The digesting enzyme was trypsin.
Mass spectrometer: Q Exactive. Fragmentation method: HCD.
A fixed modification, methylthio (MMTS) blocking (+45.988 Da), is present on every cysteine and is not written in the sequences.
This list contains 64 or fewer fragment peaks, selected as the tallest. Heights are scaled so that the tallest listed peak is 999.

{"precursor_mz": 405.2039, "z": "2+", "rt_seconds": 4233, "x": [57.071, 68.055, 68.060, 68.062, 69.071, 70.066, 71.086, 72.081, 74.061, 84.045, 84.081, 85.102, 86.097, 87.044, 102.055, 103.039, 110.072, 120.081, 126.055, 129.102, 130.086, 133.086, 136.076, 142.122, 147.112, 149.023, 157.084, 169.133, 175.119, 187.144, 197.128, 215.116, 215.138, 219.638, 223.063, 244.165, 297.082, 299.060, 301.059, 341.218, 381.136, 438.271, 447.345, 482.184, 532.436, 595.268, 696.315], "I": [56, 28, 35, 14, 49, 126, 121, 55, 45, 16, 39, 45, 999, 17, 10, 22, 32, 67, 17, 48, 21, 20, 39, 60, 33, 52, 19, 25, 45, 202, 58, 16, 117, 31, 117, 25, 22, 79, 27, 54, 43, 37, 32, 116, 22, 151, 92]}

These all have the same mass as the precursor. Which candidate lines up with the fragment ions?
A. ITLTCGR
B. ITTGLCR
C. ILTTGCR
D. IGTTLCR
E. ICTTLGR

Final answer: A, ITLTCGR. Matching b and y ions: 6 for A, 4 for B, 4 for C, 2 for D and 2 for E.

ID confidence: high
Fragment annotation: 74.061 -> Imm-T, 86.097 -> Imm-L/I, 175.119 -> y_1+, 187.144 -> a_2+, 197.128 -> b_2-H2O+, 215.116 -> y_2-NH3+, 215.138 -> b_2+, 381.136 -> y_3+, 482.184 -> y_4+, 595.268 -> y_5+, 696.315 -> y_6+